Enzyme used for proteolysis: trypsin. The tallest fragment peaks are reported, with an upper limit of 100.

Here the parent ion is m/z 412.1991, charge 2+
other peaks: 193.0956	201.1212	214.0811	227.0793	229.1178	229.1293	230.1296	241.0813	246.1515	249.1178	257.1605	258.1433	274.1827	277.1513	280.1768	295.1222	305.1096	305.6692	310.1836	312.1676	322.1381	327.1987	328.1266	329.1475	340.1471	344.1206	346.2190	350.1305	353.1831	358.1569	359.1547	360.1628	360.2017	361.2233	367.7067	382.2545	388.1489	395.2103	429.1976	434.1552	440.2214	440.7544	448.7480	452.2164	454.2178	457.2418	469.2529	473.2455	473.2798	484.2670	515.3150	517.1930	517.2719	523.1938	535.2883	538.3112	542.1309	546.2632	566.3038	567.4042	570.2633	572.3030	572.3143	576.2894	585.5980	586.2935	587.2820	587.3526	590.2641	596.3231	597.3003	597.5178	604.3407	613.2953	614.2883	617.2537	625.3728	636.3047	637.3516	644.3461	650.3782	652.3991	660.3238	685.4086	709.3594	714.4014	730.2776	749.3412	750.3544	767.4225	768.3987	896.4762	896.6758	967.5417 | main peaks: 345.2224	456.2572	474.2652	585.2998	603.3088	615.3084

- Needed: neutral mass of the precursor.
  822.384 Da, found by subtracting 1.00728 from the m/z and multiplying the difference by 2.

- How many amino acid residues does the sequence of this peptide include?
  Its length is 7 residues.

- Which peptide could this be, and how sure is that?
  YGEELGR
ID confidence: probable

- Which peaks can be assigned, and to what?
  193.0956 a2, 322.1381 a3, 345.2224 y3, 350.1305 b3, 429.1976 internal GEEL, 456.2572 y4-H2O, 457.2418 y4-NH3, 474.2652 y4, 585.2998 y5-H2O, 586.2935 y5-NH3, 603.3088 y5, 660.3238 y6